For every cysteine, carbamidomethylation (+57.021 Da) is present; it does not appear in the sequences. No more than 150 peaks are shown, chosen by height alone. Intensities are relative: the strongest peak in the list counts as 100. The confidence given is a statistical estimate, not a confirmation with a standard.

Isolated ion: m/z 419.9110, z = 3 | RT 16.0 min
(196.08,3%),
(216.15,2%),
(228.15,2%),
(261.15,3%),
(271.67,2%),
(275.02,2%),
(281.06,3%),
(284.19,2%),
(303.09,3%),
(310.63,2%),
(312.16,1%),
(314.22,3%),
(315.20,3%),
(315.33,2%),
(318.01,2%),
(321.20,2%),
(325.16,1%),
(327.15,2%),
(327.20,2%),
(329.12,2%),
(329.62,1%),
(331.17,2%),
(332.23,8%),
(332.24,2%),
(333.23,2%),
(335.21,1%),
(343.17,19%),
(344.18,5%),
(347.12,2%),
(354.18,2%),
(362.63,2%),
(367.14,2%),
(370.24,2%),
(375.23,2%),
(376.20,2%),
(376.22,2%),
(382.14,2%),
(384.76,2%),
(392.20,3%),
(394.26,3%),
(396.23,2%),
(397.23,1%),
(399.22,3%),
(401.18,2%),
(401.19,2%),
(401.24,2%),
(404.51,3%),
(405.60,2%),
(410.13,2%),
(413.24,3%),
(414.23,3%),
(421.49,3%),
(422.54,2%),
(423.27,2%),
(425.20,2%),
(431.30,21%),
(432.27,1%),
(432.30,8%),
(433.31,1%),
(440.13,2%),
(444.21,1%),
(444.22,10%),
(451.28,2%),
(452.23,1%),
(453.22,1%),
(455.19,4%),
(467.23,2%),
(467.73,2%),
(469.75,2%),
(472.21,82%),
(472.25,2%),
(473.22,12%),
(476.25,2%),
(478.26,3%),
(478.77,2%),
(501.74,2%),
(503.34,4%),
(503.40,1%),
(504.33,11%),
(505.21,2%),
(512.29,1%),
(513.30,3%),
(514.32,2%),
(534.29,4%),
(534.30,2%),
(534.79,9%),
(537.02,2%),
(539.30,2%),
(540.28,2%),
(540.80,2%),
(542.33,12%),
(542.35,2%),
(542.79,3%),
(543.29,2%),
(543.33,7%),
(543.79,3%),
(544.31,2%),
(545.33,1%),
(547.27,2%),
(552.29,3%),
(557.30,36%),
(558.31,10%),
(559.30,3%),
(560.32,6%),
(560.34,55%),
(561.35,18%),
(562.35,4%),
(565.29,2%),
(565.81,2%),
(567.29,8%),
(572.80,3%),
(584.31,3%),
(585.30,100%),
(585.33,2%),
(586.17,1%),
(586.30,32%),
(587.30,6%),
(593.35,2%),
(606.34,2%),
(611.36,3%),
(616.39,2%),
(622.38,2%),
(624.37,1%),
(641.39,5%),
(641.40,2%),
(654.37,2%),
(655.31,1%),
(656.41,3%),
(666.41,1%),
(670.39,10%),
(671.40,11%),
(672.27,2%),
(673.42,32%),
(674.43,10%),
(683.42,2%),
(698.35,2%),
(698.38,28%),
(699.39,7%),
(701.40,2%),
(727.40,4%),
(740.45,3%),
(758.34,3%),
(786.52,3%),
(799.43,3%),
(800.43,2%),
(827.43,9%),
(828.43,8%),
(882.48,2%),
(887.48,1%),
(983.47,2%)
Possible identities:
1. RADELIEVGKK - 99%
Molecular formula: C54H96N16O18 | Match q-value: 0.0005 | Order not fixed by the main ion series: R1-A2, G9-K11
Assigned peaks:
y4++: 216.15
b2+: 228.15
y5-H2O++: 271.67
y3-H2O+: 314.22
y3-NH3+: 315.20
y3+: 332.23
y3+ iso1: 333.23
b3+: 343.17
b3+ iso1: 344.18
y7-H2O++: 384.76
precursor-NH3+++: 414.23
y4+: 431.30
y4+ iso1: 432.30
y4+ iso2: 433.31
a4+: 444.22
b4-NH3+: 455.19
b4+: 472.21
b4+ iso1: 473.22
y5-H2O+: 542.33
y10-NH3++: 542.79
y10-NH3++ iso1: 543.29
y10-NH3++ iso2: 543.79
a5+: 557.30
a5+ iso1: 558.31
a5+ iso2: 559.30
y5+: 560.34
y5+ iso1: 561.35
y5+ iso2: 562.35
b5-H2O+: 567.29
b5+: 585.30
b5+ iso1: 586.30
a6+: 670.39
y6+: 673.42
y6+ iso1: 674.43
b6+: 698.38
b6+ iso1: 699.39
y7+: 786.52
a7+: 799.43
b7+: 827.43
b7+ iso1: 828.43

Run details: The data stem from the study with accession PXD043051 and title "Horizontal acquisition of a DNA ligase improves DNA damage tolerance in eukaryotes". Organism of origin: Adineta vaga. Experimental condition: material: whole animal soluble protein extract. Proteins were proteolysed with trypsin. Instrument for these spectra: timsTOF Pro.